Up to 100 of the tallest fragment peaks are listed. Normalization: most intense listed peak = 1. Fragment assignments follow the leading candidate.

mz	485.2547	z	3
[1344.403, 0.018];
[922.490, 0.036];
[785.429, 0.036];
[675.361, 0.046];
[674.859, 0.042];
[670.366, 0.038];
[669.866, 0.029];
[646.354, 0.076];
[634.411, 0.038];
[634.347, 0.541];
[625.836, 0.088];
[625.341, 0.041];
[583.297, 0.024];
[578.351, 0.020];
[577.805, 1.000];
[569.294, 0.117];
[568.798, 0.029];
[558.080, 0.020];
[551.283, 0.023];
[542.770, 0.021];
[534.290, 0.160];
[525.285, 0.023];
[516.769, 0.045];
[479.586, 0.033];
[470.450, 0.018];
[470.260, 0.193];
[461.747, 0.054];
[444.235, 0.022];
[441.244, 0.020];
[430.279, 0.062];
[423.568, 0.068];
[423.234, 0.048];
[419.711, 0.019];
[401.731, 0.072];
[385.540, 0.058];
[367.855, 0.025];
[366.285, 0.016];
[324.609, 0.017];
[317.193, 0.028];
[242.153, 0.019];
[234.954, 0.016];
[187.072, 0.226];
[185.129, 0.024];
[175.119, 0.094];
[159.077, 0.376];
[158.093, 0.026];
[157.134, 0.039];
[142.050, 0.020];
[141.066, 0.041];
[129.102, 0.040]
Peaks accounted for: 175.119 = y1; 317.193 = y3; 430.279 = y4; 646.354 = y6; 401.731 = y7++; 470.260 = y8++; 534.290 = y9++; 577.805 = y10++; 385.540 = y10+++; 634.347 = y11++; 423.234 = y11+++; 669.866 = y12++; 187.072 = b2; 158.093 = y1-NH3; 785.429 = y7-NH3; 922.490 = y8-NH3; 461.747 = y8-NH3++; 525.285 = y9-H2O++; 568.798 = y10-H2O++; 625.341 = y11-H2O++; 625.836 = y11-NH3++; 159.077 = a2; 157.134 = int(AL-CO); 185.129 = int(AL); 423.568 = y11+++ isotope; 670.366 = y12++ isotope
Top hit: DALSQHRSELAAR
Reliability: 0.99
PTMs: none
Monoisotopic mass: 1452.7433 Da
Mass error: -0.7 ppm
Bond coverage: 10 of 12
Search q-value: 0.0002
Protein: Rho-associated protein kinase let-502 (LOC113493196, A0A7E5VF05)
Location: 914-926
Species: Trichoplusia ni
Neutral mass: 1452.742 Da
Order not shown by the fragments: S8-E9

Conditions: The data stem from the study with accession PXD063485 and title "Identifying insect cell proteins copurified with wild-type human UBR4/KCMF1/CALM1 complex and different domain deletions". organism=Trichoplusia ni. The proteins underwent Asp-N digestion. Fragment spectra were generated by HCD and measured on Orbitrap Exploris 480.